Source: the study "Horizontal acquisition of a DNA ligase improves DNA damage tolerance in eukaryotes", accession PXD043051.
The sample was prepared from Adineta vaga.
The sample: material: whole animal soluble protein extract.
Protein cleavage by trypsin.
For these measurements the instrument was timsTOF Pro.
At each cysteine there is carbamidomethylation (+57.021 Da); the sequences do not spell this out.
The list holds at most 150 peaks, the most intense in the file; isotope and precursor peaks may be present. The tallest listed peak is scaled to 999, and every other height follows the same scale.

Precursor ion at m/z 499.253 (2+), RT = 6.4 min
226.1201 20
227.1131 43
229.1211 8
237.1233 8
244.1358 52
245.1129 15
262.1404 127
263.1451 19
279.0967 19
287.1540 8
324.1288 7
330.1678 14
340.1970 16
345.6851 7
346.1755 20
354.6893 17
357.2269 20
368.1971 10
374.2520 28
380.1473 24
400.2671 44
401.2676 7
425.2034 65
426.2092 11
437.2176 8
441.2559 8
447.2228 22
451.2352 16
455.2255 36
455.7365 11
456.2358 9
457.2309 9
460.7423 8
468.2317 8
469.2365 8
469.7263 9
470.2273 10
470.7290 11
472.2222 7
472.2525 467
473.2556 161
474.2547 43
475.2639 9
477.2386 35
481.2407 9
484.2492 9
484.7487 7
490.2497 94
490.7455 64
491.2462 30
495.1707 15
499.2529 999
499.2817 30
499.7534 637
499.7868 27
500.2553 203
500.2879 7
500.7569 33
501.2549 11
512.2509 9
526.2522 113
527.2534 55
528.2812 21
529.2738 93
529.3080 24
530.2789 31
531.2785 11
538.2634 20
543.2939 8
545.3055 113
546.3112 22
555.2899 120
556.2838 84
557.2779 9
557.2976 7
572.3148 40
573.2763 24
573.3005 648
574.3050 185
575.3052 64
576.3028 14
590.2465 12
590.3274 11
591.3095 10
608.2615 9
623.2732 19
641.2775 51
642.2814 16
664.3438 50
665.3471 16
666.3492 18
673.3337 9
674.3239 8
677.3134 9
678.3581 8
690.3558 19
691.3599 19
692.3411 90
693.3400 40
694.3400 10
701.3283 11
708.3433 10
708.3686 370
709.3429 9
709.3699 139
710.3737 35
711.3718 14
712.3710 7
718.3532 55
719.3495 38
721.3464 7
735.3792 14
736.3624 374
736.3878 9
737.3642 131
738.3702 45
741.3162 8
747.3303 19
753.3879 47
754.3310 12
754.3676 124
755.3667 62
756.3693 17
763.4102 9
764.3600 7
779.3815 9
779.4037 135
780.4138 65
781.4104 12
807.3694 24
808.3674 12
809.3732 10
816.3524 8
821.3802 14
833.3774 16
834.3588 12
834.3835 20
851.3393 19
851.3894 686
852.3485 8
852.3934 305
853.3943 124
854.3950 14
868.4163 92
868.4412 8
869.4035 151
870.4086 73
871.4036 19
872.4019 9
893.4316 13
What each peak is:
mz,ion
262.1404,y2 +DK
425.2034,y3 +Y
526.2522,y4 +T
641.2775,y5 +D
754.3676,y6 +L
455.7365,y7^2 +R
357.2269,b3 +SRL
472.2525,b4 +D
573.3005,b5 +T
287.1540,b5^2
736.3624,b6 +Y
851.3894,b7 +D
245.1129,y2-17
623.2732,y5-18
893.4316,y7-17
447.2228,y7-17^2
227.1131,b2-17
340.1970,b3-17
455.2255,b4-17
555.2899,b5-18
718.3532,b6-18
833.3774,b7-18
834.3588,b7-17
545.3055,a5
708.3686,a6
490.2497,precursor-18^2
499.2529,precursor^2
229.1211,int LD
279.0967,int YD
330.1678,int LDT
380.1473,int DTY
495.1707,int DTYD
263.1451,y2 isotope
426.2092,y3 isotope
456.2358,y7^2 isotope
473.2556,b4 isotope
474.2547,b4 2nd isotope
499.7534,precursor^2 isotope
500.2553,precursor^2 2nd isotope
500.7569,precursor^2 3rd isotope
527.2534,y4 isotope
546.3112,a5 isotope
574.3050,b5 isotope
575.3052,b5 2nd isotope
642.2814,y5 isotope
709.3699,a6 isotope
710.3737,a6 2nd isotope
711.3718,a6 3rd isotope
737.3642,b6 isotope
738.3702,b6 2nd isotope
755.3667,y6 isotope
756.3693,y6 2nd isotope
852.3934,b7 isotope
853.3943,b7 2nd isotope
854.3950,b7 3rd isotope
Ranked matches:
1. SRLDTYDK (confidence 99%)
Calculated monoisotopic mass: 996.4876 Da | Explained intensity: 76% | Cleavages seen: 7 of 7 | Measured neutral mass: 996.491 Da | Residues whose order the peaks leave open: none